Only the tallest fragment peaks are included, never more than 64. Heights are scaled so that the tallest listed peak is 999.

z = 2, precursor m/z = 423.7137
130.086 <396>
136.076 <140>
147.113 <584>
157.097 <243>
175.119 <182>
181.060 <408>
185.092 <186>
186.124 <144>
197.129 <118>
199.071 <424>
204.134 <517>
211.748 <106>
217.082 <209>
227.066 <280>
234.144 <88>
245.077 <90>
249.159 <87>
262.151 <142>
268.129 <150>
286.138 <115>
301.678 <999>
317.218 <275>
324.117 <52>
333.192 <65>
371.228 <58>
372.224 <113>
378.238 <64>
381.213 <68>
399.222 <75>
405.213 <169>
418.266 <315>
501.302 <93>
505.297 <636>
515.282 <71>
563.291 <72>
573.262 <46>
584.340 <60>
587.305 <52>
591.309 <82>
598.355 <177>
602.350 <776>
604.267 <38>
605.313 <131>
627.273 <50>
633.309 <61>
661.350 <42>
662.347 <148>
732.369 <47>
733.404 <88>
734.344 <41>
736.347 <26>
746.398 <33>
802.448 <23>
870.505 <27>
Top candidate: EDPSTLGK
Conf.: confident, 99%
Alternative assignments: n/a
PTMs: none
Formula: C35H59N9O15
Calculated monoisotopic mass: 845.4131 Da
Mass error: -0.3 ppm
Bond coverage: 6 of 7
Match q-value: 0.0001
Source protein: Proliferation marker protein Ki-67 (Mki67, E9PVX6)
Position in protein: 2209-2216
Protein's organism: Mus musculus
Residues the ladder does not order: E1-D2
Explained peaks:
* 147.113 = y_1
* 204.134 = y_2
* 317.218 = y_3
* 418.266 = y_4
* 505.297 = y_5
* 602.350 = y_6
* 301.678 = y_6++
* 245.077 = b_2
* 130.086 = y_1-NH3
* 186.124 = y_2-H2O
* 584.340 = y_6-H2O
* 227.066 = b_2-H2O
* 324.117 = b_3-H2O
* 217.082 = a_2
* 157.097 = int(PS-CO)
* 185.092 = int(PS)
* 268.129 = int(PST-H2O)
* 286.138 = int(PST)
* 399.222 = int(PSTL)

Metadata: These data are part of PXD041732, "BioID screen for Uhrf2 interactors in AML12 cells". The sample comes from Mus musculus. Sample conditions: strain: AML12; material: hepatocyte cell line cells; genotype: doxycycline-inducible Uhrf2-BioID; treatment: doxycycline + MG-132; dose: doxycycline 10 ug/ml, MG-132 5 uM; medium: DMEM, 10% FBS, 1% penicillin/streptomycin, 50 uM biotin; extract: streptavidin pull-down of biotinylated proteins. Enzyme: trypsin. Spectra were acquired on Q Exactive HF.